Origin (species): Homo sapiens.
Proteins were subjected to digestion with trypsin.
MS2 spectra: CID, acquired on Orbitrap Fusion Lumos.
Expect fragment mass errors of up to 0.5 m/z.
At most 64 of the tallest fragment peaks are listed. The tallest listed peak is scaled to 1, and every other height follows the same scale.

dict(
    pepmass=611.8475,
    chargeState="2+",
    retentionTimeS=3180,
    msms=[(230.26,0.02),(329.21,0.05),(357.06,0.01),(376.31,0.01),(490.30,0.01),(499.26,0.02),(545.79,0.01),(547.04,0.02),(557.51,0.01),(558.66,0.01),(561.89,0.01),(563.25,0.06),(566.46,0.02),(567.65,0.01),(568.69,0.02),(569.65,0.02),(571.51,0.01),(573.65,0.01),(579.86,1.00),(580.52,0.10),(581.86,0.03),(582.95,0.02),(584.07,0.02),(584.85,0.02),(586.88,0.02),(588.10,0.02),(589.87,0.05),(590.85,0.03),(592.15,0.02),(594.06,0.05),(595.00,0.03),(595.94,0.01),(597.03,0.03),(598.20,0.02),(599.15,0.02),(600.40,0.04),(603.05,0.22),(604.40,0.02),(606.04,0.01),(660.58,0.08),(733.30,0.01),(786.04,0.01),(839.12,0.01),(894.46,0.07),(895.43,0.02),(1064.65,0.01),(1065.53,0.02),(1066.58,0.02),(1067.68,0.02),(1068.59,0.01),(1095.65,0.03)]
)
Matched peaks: y4 (660.58), b3 (563.25), parent-H2O^2 (603.05)
Leading candidate: [TMT6plex]-AM[Oxidation]DAVNK[TMT6plex]
P(correct): 90%
Precursor mass error: +0.9 ppm | Bond coverage: 1 of 6 | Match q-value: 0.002 | Protein: Transcriptional regulator ATRX (ATRX, P46100) | Protein's organism: Homo sapiens | Observed mass: 1221.680 Da